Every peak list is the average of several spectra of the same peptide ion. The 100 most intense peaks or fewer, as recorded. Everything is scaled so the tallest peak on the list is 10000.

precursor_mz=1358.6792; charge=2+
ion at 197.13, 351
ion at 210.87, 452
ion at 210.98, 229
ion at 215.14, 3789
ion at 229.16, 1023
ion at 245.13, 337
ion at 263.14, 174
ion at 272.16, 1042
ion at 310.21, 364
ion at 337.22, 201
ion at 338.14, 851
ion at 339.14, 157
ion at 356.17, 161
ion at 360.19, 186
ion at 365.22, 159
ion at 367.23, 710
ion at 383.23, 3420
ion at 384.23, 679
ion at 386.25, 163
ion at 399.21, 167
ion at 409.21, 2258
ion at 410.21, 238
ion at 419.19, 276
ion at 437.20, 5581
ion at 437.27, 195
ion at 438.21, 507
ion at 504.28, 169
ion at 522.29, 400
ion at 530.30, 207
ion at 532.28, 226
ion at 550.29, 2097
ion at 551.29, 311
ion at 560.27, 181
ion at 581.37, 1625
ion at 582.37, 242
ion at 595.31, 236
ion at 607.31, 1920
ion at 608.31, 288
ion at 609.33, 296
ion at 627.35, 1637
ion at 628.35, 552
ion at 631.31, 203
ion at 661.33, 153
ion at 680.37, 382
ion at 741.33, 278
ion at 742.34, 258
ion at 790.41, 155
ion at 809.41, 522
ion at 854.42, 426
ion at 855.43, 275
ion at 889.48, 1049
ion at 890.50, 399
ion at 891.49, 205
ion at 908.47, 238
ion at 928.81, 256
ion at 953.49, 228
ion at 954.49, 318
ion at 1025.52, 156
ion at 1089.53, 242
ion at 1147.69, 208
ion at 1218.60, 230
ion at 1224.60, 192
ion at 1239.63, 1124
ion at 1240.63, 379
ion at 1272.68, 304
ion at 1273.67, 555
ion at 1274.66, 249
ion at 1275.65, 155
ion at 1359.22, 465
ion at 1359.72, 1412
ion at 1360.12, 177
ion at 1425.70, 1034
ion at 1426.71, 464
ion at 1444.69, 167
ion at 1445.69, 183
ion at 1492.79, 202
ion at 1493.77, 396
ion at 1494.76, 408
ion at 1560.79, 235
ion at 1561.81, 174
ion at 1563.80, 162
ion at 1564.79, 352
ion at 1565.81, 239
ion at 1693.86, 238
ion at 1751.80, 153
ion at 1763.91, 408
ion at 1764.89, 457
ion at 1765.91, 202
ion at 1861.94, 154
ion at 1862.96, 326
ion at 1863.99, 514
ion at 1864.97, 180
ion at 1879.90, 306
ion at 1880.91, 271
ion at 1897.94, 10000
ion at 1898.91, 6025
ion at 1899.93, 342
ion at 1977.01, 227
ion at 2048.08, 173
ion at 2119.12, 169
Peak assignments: y2-NH3 (215.14); b3-H2O (338.14); b9 (954.49); y13 (1272.68); y5-H2O (530.30); y6-H2O (631.31); y15 (1492.79); b12 (1224.60); b14 isotope (1445.69); b14 (1444.69); b3 (356.17); b10 (1025.52)
Ranked matches:
1. FHAN[Deamidated]EAAIVAQAGYPAAVTIATNMAGR | 0.55
2. FHANEAAIVAQAGYPAAVTIATN[Deamidated]MAGR | 0.35
Protein match: Protein translocase subunit SecA (secA, P10408)
Position in protein: 483-509
Protein's organism: Escherichia coli

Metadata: Sample source (organism): Escherichia coli. The method of fragmentation was HCD. Fragment tolerance: 0.5 m/z.